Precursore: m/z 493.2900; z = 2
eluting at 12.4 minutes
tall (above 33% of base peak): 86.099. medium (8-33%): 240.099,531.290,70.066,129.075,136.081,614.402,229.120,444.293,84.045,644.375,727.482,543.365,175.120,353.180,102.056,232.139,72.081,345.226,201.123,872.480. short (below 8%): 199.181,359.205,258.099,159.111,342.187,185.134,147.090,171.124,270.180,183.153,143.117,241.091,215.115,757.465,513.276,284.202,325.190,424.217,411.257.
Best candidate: IDILATPSR
Estimated probability: 99%
Alternatives: n/a
Mods: none | Calculated monoisotopic mass: 984.5604 Da | Mass error: +5.1 ppm | Matched intensity: 25% | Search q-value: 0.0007 | From protein: Probable serine/threonine-protein kinase kinX (LOC100577919, A0A7M7L9E8) | Location: 112-120 | Organism: Apis mellifera | Cleavage: one end was not made by the enzyme
Annotation: 531.290 [y5+] | 70.066 [imm. P] | 229.120 [b2+] | 644.375 [y6+] | 175.120 [y1+] | 201.123 [a2+] | 872.480 [y8+] | 359.205 [y3+] | 757.465 [y7+] | 513.276 [y5-H2O+]

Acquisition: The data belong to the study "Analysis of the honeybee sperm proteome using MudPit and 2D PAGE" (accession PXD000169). Material from Apis mellifera was analysed. Sample details: material: sperm; time: adult male, 2-3 weeks after emergence; method: MudPIT, strong cation exchange then C18, Agilent QTOF. The sample was digested using trypsin.